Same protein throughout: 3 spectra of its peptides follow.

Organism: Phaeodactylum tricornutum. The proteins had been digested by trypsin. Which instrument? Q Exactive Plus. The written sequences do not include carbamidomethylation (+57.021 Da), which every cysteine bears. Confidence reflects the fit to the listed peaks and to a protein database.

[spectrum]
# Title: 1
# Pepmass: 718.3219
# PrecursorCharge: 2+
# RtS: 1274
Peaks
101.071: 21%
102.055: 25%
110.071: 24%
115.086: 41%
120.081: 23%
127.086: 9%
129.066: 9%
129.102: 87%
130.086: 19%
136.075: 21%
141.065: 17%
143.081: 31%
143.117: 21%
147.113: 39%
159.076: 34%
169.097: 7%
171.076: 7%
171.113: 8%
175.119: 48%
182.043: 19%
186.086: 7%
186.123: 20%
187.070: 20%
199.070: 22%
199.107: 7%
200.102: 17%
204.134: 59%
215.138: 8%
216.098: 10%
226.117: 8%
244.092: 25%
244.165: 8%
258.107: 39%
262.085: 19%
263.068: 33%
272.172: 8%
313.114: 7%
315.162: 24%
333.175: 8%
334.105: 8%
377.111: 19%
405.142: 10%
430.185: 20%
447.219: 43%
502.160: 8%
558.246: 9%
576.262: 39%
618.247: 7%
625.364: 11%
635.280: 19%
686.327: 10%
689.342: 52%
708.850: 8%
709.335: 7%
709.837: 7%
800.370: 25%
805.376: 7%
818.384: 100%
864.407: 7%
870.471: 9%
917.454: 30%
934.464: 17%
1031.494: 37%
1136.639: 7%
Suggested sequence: AADM[Oxidation]NVELENEGK (99%)
Fragment annotation: E immonium = 102.055, a(2) = 115.086, y(1)-H2O = 129.102, y(1)-NH3 = 130.086, b(2) = 143.081, y(1) = 147.113, int AD-CO = 159.076, y(2)-H2O = 186.123, int AD = 187.070, y(2) = 204.134, int EN-CO = 216.098, int EN = 244.092, b(3) = 258.107, int M[Oxidation]N = 262.085, int DM[Oxidation] = 263.068, y(3)-H2O = 315.162, y(3) = 333.175, int ADM[Oxidation] = 334.105, int DM[Oxidation]N = 377.111, b(4) = 405.142, y(4) = 447.219, b(5)-NH3 = 502.160, y(5)-H2O = 558.246, y(5) = 576.262, b(6) = 618.247, y(6) = 689.342, y(7)-H2O = 800.370, y(7) = 818.384, y(8) = 917.454, y(9) = 1031.494

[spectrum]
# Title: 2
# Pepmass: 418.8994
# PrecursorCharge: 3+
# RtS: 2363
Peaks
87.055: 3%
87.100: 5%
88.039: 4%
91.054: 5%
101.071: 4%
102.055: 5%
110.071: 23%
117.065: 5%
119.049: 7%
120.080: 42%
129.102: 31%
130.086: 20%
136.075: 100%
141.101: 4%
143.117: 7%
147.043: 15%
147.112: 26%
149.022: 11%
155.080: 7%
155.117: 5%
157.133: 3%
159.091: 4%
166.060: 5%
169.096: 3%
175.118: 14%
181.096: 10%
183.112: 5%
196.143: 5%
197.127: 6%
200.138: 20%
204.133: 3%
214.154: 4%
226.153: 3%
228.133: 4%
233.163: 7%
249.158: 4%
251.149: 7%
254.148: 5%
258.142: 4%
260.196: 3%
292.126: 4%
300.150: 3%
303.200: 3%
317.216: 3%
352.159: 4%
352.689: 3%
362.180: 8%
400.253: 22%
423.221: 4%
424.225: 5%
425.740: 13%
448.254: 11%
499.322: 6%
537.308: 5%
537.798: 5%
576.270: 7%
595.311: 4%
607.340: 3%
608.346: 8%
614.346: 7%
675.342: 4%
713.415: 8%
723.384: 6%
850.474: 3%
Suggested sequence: YQIHVDVPGVK (99%)
Fragment annotation: D immonium = 88.039, Q immonium = 101.071, H immonium = 110.071, y(1)-H2O = 129.102, y(1)-NH3 = 130.086, Y immonium = 136.075, y(1) = 147.112, int PG = 155.080, int VP = 197.127, int IH = 251.149, int VPG = 254.148, b(2) = 292.126, y(3) = 303.200, int HVD = 352.159, y(4) = 400.253, y(8)++ = 425.740, y(5) = 499.322, y(10)-H2O++ = 537.308, y(10)-NH3++ = 537.798, y(6) = 614.346, y(7) = 713.415, y(8) = 850.474

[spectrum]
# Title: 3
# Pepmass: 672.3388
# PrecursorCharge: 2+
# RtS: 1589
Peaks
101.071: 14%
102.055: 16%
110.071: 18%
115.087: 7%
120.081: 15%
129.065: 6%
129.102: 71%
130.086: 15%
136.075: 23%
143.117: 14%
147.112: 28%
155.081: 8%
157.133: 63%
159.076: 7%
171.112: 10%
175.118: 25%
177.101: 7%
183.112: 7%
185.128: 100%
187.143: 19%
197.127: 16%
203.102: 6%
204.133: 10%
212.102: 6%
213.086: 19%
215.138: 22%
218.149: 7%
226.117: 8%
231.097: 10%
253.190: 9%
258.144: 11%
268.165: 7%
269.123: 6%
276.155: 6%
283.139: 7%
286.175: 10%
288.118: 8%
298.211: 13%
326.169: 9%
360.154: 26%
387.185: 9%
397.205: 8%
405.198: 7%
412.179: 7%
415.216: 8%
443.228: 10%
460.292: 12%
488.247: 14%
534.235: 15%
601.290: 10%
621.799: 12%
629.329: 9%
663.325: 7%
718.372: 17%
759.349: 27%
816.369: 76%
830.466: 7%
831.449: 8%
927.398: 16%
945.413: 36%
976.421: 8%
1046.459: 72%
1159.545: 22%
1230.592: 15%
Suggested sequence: IAITEGPQEEEK (99%)
Fragment annotation: Q immonium = 101.071, E immonium = 102.055, y(1)-H2O = 129.102, y(1)-NH3 = 130.086, y(1) = 147.112, int GP = 155.081, a(2) = 157.133, b(2) = 185.128, int IT-CO = 187.143, int IT-H2O = 197.127, int TE-CO = 203.102, int TE-H2O = 213.086, int IT = 215.138, int PQ = 226.117, int TE = 231.097, y(2)-H2O = 258.144, int AIT-H2O = 268.165, y(2) = 276.155, int GPQ = 283.139, int AIT = 286.175, int TEG = 288.118, b(3) = 298.211, y(3)-H2O = 387.185, y(3) = 405.198, int EGPQ = 412.179, int AITE = 415.216, y(4) = 534.235, parent-H2O++ = 663.325, y(6) = 759.349, y(7) = 816.369, y(8)-H2O = 927.398, y(8) = 945.413, y(9) = 1046.459, y(10) = 1159.545, y(11) = 1230.592

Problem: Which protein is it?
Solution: SHSP domain-containing protein (PTTT1_LOCUS29852, A0A8J9X3Q3).

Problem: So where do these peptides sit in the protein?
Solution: YQIHVDVPGVK (65-75), AADMNVELENEGK (76-88), IAITEGPQEEEK (150-161).

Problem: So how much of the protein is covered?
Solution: The coverage comes to 36 of 163 residues, or 22%.